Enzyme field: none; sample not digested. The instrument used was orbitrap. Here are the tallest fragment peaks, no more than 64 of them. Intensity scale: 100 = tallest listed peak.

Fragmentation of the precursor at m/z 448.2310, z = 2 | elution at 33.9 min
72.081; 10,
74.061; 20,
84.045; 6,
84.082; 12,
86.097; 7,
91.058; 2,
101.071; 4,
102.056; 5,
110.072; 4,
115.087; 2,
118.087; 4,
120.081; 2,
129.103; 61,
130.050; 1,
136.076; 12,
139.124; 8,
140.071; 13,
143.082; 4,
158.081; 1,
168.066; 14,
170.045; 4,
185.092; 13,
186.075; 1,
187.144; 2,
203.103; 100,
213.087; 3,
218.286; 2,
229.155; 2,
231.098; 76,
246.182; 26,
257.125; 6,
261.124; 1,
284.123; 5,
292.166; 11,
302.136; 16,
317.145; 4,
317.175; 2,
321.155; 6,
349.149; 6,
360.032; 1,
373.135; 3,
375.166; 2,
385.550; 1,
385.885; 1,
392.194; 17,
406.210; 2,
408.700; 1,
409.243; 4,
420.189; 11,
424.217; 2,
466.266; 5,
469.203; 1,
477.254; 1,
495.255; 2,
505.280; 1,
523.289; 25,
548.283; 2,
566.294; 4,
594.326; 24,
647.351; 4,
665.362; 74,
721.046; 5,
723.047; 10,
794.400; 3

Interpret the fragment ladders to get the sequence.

Neutral precursor mass: 894.447 Da, from m/z 448.2310 at charge 2+.

The y-ion series, read from the C-terminus, with a start of 19.018 (water plus a proton):
y1 118.087: +99.069 = V
y2 246.182: +128.095 = K
y3 409.243: +163.061 = Y
y4 466.266: +57.023 = G
y5 523.289: +57.023 = G
y6 594.326: +71.037 = A
y7 665.362: +71.036 = A
y8 794.400: +129.038 = E
End of the y ladder to MH+: 101.05 = T

b series, reading in from the N-terminus, initial value a proton (1.007):
b2 231.098: +230.091 = possibly E + T, or M + V (order not shown)
b3 302.136: +71.038 = A

Matched to TEAAGGYKV, 894.445 Da calc.

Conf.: 0.99
Identified fragments: imm. V at 72.081, a1 at 74.061, imm. E-H2O at 84.045, imm. K-NH3 at 84.082, imm. E at 102.056, internal-AA-CO at 115.087, y1 at 118.087, imm. Y at 136.076, internal-AA at 143.082, a2 at 203.103, b2-H2O at 213.087, y2-NH3 at 229.155, b2 at 231.098, y2 at 246.182, internal-AAGG at 257.125, b3-H2O at 284.123, internal-YK at 292.166, b3 at 302.136, internal-AGGY at 349.149, internal-GGYK at 406.210, y3 at 409.243, y4 at 466.266, b6-H2O at 469.203, y5 at 523.289, y6 at 594.326, y7 at 665.362, y8 at 794.400